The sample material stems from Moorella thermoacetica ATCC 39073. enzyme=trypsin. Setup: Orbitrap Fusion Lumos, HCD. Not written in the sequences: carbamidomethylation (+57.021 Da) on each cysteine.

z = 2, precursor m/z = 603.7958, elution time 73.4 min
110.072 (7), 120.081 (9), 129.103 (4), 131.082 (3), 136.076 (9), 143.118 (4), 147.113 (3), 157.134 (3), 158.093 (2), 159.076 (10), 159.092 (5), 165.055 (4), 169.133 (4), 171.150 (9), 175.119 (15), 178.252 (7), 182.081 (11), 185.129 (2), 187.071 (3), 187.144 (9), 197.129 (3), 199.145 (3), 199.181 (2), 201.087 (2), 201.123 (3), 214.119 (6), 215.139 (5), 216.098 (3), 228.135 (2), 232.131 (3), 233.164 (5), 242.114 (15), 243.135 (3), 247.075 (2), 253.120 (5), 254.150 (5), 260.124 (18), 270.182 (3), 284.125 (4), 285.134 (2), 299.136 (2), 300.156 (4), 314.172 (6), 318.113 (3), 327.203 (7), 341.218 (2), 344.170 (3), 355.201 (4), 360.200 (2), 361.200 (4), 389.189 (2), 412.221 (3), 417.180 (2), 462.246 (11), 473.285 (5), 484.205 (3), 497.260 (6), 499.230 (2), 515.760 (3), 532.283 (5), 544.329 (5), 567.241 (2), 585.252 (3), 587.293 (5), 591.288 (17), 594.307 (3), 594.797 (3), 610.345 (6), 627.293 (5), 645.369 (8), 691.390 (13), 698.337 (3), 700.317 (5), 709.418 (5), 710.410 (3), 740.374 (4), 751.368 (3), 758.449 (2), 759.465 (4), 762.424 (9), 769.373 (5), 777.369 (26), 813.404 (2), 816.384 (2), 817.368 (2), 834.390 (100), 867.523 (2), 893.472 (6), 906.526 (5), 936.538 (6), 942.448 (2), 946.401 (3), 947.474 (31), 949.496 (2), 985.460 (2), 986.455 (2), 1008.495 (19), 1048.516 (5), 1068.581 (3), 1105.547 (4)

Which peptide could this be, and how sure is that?
TGTLGWETWR (prob. 90%)

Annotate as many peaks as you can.
175.12	y1
361.20	y2
462.25	y3
591.29	y4
777.37	y5
389.19	y5 2+
834.39	y6
947.47	y7
1048.52	y8
1105.55	y9
159.08	b2
260.12	b3
158.09	y1-NH3
344.17	y2-NH3
816.38	y6-H2O
817.37	y6-NH3
515.76	y8-H2O 2+
242.11	b3-H2O
355.20	b4-H2O
412.22	b5-H2O
131.08	a2
232.13	a3
594.80	prec-H2O 2+
187.14	int TL-CO
197.13	int TL-H2O
215.14	int TL
417.18	int WET
159.09	Imm-W
Likely interfering peptide: EGIFIIAATNR, 2+, precursor 602.84. Ions: b2 187.07, b3 300.16, y5 532.28, y6 645.37, y7 758.45